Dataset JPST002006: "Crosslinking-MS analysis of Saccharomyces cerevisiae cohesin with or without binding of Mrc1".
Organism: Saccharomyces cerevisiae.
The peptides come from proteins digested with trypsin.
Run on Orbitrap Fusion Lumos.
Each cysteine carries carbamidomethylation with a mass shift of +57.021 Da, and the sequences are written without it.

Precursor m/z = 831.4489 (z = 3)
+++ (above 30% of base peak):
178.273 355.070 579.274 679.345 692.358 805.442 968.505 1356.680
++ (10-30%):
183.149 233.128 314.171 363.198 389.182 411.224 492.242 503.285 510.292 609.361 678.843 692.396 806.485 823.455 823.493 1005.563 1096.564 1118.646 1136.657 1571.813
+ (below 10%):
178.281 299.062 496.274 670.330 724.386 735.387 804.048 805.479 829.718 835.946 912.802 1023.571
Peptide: EALPIAEVVTLPYQYLLSESTR (99%)
Elemental formula: C114H182N26O36 | Theoretical neutral mass: 2491.3210 Da | Error: +1.5 ppm | Share of listed intensity explained: 66% | Cleavages seen: 13 of 21 | From protein: ATP-dependent DNA helicase CHL1 (CHL1, P22516) | Protein positions: 357-378 | Measured neutral mass: 2491.325 Da
Ion assignments: [(363.198, "y3"), (492.242, "y4"), (579.274, "y5"), (692.358, "y6"), (805.442, "y7"), (968.505, "y8"), (1096.564, "y9"), (1356.680, "y11"), (678.843, "y11(2+)"), (735.387, "y12(2+)"), (314.171, "b3"), (411.224, "b4"), (724.386, "b7"), (823.455, "b8"), (1023.571, "b10"), (1136.657, "b11"), (670.330, "y11-NH3(2+)"), (1005.563, "b10-H2O"), (1118.646, "b11-H2O"), (389.182, "int(PYQ)"), (510.292, "int(PIAEV)"), (609.361, "int(PIAEVV)"), (679.345, "y11(2+) iso1")]